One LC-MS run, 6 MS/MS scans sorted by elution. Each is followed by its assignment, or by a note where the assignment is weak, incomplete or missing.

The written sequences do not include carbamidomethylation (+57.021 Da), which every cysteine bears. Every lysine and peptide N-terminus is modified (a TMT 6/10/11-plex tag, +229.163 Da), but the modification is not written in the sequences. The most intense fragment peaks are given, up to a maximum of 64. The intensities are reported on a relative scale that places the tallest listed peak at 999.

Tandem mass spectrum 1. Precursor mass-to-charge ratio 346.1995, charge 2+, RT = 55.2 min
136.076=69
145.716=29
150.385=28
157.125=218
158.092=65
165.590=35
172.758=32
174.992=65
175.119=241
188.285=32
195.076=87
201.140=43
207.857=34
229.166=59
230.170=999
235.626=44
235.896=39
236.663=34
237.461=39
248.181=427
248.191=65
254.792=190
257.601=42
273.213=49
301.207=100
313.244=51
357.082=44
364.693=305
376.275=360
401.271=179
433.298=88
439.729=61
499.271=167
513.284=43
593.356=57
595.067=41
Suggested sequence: none found

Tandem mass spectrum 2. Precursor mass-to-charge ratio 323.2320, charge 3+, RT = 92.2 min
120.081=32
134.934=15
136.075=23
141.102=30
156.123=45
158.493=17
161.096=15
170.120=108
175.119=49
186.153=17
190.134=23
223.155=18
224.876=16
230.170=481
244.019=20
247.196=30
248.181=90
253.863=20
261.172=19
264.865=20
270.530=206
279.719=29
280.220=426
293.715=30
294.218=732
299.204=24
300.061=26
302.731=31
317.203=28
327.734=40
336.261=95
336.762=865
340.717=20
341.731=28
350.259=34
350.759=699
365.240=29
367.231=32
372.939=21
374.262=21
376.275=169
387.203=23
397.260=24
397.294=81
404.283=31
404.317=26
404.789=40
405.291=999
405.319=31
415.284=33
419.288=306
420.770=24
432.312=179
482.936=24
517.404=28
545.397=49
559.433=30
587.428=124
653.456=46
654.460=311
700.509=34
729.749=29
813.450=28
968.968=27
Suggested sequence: none found

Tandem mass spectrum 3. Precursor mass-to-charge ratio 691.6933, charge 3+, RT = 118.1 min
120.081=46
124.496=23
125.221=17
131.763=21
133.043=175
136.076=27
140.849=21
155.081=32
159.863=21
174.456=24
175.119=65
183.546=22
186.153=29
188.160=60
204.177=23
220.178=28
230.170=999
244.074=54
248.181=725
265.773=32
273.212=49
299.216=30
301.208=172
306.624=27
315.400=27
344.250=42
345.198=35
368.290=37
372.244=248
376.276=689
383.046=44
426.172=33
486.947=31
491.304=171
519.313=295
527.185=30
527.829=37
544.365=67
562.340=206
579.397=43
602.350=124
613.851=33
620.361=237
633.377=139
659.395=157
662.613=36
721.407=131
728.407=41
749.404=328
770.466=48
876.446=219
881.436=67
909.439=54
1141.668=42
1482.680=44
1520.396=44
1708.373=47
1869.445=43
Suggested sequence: no peptide assigned

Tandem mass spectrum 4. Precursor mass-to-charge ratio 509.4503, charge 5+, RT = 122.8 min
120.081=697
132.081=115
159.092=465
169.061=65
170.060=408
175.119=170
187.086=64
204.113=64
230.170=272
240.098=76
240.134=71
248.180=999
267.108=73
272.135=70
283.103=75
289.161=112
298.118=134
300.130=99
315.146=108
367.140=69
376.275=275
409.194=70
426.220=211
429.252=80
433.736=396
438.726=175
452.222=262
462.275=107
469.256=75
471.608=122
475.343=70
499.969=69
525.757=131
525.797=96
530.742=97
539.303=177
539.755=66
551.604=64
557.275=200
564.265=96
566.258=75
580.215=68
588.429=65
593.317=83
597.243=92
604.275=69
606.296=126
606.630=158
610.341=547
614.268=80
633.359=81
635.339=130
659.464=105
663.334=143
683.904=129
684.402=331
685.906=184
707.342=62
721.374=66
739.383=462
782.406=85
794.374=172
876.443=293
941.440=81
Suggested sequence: WQQGNIFSCSVMHEALHNR
Reliability: 90%
Formula: C107[13C]4H168N33[15N]O31S2; Source protein: Immunoglobulin heavy constant gamma 3 (IGHG3, P01860)
Peak annotations: immonium F (120.081) | immonium W (159.092) | y1 (175.119) | whole tag (230.170) | y2-NH3 (272.135) | y2 (289.161) | int(QGN) (300.130) | y3-NH3 (409.194) | y3 (426.220) | y7 2+ (438.726) | y4 (539.303) | y5-NH3 (593.317) | y5 (610.341) | y6-H2O (721.374) | y6 (739.383) | y7 (876.443)

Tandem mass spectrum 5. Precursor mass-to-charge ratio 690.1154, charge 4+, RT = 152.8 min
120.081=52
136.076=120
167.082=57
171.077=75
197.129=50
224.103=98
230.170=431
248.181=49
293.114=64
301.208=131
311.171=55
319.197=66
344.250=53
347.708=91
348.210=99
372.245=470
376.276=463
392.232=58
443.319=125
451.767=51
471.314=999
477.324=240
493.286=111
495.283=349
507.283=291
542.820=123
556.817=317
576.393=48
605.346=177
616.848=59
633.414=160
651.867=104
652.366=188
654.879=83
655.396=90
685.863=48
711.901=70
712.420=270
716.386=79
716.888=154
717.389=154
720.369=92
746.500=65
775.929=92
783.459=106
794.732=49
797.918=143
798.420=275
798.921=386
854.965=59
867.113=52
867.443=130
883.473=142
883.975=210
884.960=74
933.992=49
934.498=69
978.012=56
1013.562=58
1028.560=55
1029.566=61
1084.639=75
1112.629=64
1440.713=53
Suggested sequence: not identified

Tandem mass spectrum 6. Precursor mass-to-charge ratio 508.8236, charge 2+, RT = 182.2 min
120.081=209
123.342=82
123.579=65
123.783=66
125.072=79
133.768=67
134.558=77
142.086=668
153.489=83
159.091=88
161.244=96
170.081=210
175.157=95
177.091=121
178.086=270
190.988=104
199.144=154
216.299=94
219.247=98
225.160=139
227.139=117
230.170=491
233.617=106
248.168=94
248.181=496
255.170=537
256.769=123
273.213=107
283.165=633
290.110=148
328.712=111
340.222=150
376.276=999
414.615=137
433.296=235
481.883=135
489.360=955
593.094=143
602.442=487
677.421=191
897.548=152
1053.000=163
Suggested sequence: not identified

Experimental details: Sample: Homo sapiens. Sample conditions: material: lung tissue; clinical group: never-smoker lung adenocarcinoma without EGFR or ALK alteration; extract: tryptic peptides, high-pH reversed-phase fraction, global proteome; fraction: 10. Protein cleavage by trypsin. Precursors were fragmented using HCD; instrument: Q Exactive.